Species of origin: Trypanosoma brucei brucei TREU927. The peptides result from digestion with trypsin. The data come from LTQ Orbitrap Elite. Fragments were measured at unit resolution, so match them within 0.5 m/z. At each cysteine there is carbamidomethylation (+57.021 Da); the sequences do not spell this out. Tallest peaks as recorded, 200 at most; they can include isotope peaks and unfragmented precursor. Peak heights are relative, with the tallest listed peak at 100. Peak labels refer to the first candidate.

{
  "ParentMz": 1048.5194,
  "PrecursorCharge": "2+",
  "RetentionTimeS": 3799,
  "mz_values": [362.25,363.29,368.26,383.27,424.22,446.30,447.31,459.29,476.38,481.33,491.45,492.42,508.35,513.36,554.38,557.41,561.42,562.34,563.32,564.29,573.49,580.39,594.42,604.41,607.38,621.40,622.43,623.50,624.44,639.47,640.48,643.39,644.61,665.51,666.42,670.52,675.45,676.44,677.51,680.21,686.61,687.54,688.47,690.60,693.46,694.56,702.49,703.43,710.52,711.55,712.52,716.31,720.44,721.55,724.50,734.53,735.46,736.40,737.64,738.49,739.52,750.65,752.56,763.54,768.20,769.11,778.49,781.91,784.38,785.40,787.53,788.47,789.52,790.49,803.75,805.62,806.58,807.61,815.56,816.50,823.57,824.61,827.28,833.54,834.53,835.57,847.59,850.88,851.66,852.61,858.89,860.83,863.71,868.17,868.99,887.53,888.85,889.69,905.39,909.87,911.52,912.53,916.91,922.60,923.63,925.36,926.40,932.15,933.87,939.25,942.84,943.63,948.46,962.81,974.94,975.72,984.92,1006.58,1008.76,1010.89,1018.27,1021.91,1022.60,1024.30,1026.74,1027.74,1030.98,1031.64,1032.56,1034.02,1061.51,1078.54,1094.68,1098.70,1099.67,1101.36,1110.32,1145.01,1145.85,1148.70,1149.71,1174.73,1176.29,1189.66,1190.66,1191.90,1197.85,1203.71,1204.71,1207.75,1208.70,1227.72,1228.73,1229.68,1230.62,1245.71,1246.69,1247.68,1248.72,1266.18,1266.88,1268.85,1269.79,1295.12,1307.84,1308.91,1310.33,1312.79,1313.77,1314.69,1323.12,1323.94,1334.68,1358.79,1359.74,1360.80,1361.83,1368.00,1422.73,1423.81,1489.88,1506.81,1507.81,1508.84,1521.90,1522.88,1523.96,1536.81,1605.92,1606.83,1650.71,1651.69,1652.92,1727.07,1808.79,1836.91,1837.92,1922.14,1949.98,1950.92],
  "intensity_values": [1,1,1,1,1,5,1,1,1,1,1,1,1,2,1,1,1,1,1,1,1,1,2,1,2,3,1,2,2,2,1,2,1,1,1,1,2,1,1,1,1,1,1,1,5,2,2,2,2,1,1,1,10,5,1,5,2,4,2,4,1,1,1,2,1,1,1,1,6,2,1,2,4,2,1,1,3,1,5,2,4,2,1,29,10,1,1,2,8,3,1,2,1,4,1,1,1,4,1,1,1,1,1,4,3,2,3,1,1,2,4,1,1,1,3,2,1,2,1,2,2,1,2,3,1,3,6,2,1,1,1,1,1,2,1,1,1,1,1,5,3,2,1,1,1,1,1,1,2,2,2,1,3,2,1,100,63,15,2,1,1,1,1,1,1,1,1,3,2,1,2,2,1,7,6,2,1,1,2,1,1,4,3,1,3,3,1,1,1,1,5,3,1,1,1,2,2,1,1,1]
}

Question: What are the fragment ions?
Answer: y(9) 1245.71 | y(9) isotope 1246.69 | b(8)-H2O 833.54 | b(8)-H2O isotope 834.53 | b(7)-H2O 720.44 | b(8) 851.66 | y(10) 1358.79 | y(10) isotope 1359.74 | y(8) 1148.70 | b(7)-H2O isotope 721.55 | y(6) 922.60 | b(13)-NH3 1506.81 | b(7) 738.49 | a(8) 823.57 | y(5) 736.40 | b(10)-H2O 1027.74 | y(9)-NH3 1228.73 | b(8) isotope 852.61 | y(11) 1521.90 | y(8) isotope 1149.71 | b(13)-NH3 isotope 1507.81 | y(6) isotope 923.63 | y(9) 2+ 623.50 | b(12) 1360.80 | y(9)-NH3 isotope 1229.68 | b(7) isotope 739.52 | b(12) isotope 1361.83

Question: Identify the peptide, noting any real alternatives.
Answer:
* LVGTGFYIPPEWYNHFR: near certain, 99%

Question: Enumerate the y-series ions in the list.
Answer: y5, y6, y8, y9, y10 and y11.

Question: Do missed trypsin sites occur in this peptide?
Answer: None were missed.

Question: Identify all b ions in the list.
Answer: b7, b8 and b12.